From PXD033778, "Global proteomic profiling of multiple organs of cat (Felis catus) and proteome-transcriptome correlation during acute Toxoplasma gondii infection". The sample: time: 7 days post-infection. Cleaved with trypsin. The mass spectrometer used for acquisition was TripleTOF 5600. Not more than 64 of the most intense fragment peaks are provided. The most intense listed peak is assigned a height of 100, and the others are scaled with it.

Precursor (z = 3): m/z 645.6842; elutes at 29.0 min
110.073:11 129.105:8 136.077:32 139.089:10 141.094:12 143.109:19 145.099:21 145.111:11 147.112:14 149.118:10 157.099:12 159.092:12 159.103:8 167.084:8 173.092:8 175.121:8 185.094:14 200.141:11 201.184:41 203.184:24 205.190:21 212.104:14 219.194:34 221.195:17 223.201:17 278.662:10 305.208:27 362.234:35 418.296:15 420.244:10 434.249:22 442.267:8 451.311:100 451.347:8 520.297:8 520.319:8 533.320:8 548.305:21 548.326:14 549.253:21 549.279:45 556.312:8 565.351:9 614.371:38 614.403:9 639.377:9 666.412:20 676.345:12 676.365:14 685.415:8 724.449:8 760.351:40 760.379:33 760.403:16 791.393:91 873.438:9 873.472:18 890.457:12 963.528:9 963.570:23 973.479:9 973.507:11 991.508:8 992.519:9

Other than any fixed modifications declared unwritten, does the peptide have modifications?
Yes. Present: an iTRAQ 8-plex tag on the N-terminus and an iTRAQ 8-plex tag on K12.

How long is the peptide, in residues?
A total of 12 residues.

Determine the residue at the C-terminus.
Lysine (K).

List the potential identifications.
(itraq8)-GWQDVTATSAYK(itraq8) - very strong, 99%

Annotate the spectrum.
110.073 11 ?
129.105 8 ?
136.077 32 immonium Y
139.089 10 ?
141.094 12 ?
143.109 19 ?
145.099 21 ?
145.111 11 ?
147.112 14 ?
149.118 10 ?
157.099 12 ?
159.092 12 immonium W
159.103 8 ?
167.084 8 ?
173.092 8 ?
175.121 8 ?
185.094 14 ?
200.141 11 ?
201.184 41 ?
203.184 24 ?
205.190 21 ?
212.104 14 ?
219.194 34 ?
221.195 17 ?
223.201 17 ?
278.662 10 ?
305.208 27 tag ion
362.234 35 b1
418.296 15 ?
420.244 10 ?
434.249 22 ?
442.267 8 ?
451.311 100 y1
451.347 8 ?
520.297 8 ?
520.319 8 a2
533.320 8 ?
548.305 21 b2
548.326 14 ?
549.253 21 ?
549.279 45 ?
556.312 8 ?
565.351 9 ?
614.371 38 y2
614.403 9 ?
639.377 9 ?
666.412 20 ?
676.345 12 ?
676.365 14 b3
685.415 8 y3
724.449 8 ?
760.351 40 ?
760.379 33 ?
760.403 16 ?
791.393 91 b4
873.438 9 b5-17
873.472 18 y5
890.457 12 b5
963.528 9 ?
963.570 23 ?
973.479 9 ?
973.507 11 b6-18
991.508 8 b6
992.519 9 b6 13C